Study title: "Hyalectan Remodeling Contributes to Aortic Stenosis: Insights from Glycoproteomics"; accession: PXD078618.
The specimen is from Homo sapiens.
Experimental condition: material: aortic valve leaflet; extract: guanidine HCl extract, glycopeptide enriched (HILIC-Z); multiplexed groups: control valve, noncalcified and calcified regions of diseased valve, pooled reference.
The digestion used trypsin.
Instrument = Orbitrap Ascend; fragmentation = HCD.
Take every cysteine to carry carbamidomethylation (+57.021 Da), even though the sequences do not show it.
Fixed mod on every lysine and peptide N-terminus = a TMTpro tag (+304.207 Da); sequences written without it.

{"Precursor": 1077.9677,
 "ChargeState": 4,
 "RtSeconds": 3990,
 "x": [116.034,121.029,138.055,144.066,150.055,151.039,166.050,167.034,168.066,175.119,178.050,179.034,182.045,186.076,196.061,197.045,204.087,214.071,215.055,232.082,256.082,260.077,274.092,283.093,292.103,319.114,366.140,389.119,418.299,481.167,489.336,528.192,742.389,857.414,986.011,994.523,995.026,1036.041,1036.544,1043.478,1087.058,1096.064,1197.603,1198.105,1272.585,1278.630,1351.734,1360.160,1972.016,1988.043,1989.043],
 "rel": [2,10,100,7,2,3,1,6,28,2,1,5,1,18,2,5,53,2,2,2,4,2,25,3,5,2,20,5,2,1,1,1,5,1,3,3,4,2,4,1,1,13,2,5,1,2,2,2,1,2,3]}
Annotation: 138.06 oxonium HexNAc fragment | 204.09 oxonium HexNAc | 168.07 oxonium HexNAc-2H2O | 274.09 oxonium NeuAc-H2O | 366.14 oxonium HexHexNAc | 186.08 oxonium HexNAc-H2O | 1096.06 Y1^2+ | 144.07 oxonium HexNAc fragment | 742.39 y(5) | 292.10 oxonium NeuAc | 1198.11 Y2^2+ isotope | 995.03 Y0^2+ isotope | 1989.04 Y0 isotope | 994.52 Y0^2+ | 1197.60 Y2^2+ | 418.30 b(1) | 1988.04 Y0 | 175.12 y(1) | 1278.63 Y3^2+ | 1043.48 y(8) | 1272.59 y(10) | 489.34 b(2) | 528.19 oxonium Hex2HexNAc | 857.41 y(6)
Match: LANLTQGEDQYYLR plus an N-glycan near 2320 Da; its composition is open, taking the precursor as the M+1 isotope peak
Assignment confidence: 90%
Could also be: none
Measured neutral mass: 4307.842 Da